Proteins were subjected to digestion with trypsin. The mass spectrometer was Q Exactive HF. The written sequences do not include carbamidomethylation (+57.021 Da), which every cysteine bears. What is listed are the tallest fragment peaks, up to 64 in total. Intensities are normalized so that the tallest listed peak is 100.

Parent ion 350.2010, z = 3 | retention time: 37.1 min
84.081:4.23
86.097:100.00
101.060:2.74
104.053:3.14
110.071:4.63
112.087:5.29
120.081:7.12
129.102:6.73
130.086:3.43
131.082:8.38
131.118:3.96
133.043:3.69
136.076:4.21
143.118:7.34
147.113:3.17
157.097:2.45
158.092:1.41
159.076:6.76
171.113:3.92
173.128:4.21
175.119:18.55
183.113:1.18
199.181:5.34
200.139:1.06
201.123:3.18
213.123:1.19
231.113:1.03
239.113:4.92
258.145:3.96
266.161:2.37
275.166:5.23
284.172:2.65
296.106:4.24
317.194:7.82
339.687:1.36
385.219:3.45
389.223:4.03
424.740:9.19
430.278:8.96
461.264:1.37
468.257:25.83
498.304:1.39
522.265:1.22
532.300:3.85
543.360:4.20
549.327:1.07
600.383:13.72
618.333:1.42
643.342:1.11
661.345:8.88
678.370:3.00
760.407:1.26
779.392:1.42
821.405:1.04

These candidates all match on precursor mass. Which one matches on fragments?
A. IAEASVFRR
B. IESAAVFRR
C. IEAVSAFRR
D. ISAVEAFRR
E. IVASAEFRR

Answer: D (ISAVEAFRR). Looking at matched b and y ions, we get 2 for A, 2 for B, 4 for C, 9 for D and 4 for E.

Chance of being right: 99%
Ion assignments:
86.10	imm(L/I)
112.09	imm(R-NH3)
120.08	imm(F)
131.08	int. SA-CO
143.12	int. AV-CO
158.09	y1-NH3
159.08	int. SA
171.11	int. AV
173.13	a2
175.12	y1
183.11	b2-H2O
201.12	b2
258.15	int. SAV
275.17	y4++
339.69	y5++
389.22	y6++
424.74	y7++
461.26	y3-NH3
468.26	y8++
532.30	y4-NH3
549.33	y4
661.35	y5-NH3
678.37	y5
760.41	y6-NH3